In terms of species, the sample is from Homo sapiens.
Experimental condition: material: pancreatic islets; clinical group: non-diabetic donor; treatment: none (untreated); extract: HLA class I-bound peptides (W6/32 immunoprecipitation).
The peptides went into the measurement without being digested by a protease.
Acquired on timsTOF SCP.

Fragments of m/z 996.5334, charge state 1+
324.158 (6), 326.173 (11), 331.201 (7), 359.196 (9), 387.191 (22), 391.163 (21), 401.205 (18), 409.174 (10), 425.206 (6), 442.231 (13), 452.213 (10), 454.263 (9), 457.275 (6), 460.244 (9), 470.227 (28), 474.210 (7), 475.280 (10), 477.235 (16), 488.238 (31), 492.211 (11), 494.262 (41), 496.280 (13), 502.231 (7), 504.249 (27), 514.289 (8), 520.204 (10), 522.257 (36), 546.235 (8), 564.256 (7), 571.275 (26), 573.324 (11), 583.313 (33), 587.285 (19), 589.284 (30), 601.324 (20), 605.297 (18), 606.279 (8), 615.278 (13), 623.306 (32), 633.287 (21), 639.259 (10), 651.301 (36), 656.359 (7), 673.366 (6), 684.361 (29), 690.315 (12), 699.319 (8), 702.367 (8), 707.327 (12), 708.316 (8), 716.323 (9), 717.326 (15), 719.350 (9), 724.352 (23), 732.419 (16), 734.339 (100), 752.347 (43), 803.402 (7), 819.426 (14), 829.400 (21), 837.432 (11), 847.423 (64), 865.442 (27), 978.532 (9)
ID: YTSGLETLL - 99%
Monoisotopic mass: 995.5175 Da | Error: +8.6 ppm | Explained intensity: 51% | Bond coverage: 6 of 8 | Protein: Desmoplakin (DSP, P15924) | Location: 968-976 | Taxon: Homo sapiens | Order taken from the database: Y1-T2, S3-G4
Peak assignments:
734.34: b7-H2O
847.42: b8-H2O
752.35: b7
494.26: a5
651.30: b6
522.26: b5
623.31: a6
504.25: b5-H2O
865.44: b8
724.35: a7
387.19: int(SGLE)
391.16: b4-H2O
633.29: b6-H2O
401.21: int(GLET)
732.42: y7
837.43: a8
409.17: b4
475.28: y4
978.53: precursor-H2O
359.20: int(TSGL)
324.16: a3
457.28: y4-H2O